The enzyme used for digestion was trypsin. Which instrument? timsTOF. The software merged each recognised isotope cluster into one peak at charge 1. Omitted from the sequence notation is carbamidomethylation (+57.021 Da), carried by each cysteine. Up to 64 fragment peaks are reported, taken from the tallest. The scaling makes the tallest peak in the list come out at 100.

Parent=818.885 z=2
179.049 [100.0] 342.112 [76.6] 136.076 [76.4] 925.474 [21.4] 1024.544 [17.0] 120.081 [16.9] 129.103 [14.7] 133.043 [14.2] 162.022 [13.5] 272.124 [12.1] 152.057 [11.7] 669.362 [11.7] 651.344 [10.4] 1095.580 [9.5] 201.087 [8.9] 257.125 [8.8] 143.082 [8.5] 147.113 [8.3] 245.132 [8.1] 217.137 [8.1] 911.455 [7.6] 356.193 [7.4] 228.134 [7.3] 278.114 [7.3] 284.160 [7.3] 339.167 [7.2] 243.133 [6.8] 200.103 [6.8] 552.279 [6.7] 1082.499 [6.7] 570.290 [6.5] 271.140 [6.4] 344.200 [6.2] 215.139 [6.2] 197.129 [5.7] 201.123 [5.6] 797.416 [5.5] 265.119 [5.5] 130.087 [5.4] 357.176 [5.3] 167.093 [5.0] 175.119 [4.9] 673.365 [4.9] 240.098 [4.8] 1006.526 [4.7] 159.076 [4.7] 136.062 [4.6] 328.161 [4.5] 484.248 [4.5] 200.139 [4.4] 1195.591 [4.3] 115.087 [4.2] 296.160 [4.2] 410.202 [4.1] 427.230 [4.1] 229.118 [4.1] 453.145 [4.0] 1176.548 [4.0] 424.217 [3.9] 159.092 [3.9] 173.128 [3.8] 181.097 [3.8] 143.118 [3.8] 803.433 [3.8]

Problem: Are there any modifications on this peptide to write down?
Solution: No reportable modification.

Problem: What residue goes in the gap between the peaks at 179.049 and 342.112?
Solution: A difference of 163.063 is observed; it matches tyrosine (Y), residue mass 163.063.

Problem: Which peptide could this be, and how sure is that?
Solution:
  ELAQQVQQVAAEYC 0.99

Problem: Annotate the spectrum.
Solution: 179.049: y1; 342.112: y2; 243.133: b2; 570.290: b5; 669.362: b6; 797.416: b7; 925.474: b8; 1024.544: b9; 1095.580: b10; 453.145: y3-18; 296.160: b3-18; 424.217: b4-18; 552.279: b5-18; 651.344: b6-18; 1006.526: b9-18; 215.139: a2; 115.087: AA-28 internal; 143.082: AA internal; 200.103: AQ internal; 200.139: QV-28 internal; 201.087: AE internal; 228.134: QV internal; 257.125: QQ internal; 272.124: AAE internal; 328.161: AQQ internal; 356.193: QQV internal; 427.230: AQQV internal; 484.248: QQVQ internal; 133.043: Imm-C(cam); 136.076: Imm-Y